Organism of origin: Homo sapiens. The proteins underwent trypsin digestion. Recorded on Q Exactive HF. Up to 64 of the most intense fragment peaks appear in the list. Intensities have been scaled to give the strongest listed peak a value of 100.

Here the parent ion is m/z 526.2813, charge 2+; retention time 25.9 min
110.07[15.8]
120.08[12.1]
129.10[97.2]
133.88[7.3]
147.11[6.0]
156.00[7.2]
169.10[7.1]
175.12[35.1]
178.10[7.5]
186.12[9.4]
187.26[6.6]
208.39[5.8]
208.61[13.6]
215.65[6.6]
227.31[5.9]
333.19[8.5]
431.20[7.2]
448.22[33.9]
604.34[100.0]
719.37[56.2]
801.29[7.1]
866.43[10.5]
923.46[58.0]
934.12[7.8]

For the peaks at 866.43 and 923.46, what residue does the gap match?
The distance between the peaks is 57.03, which fits the residue mass of glycine (G), 57.02.

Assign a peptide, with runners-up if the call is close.
KGFN(deam)SVATAR - 0.99

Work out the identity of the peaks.
604.34,y6
923.46,y9
719.37,y7
175.12,y1
448.22,b4
120.08,immonium F
866.43,y8
186.12,b2
333.19,b3
431.20,b4-17
169.10,b2-17

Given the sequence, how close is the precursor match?
The calculated m/z equals 526.2802; accordingly, the error equals +2.1 ppm.

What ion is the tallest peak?
That's y6 at m/z 604.34, in other words the last 6 residues (SVATAR), charge 1+.

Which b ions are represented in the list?
b2, b3 and b4.

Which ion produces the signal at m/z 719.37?
The annotation at m/z 719.37 is y7, which stands for the last 7 residues (NSVATAR), charge 1+.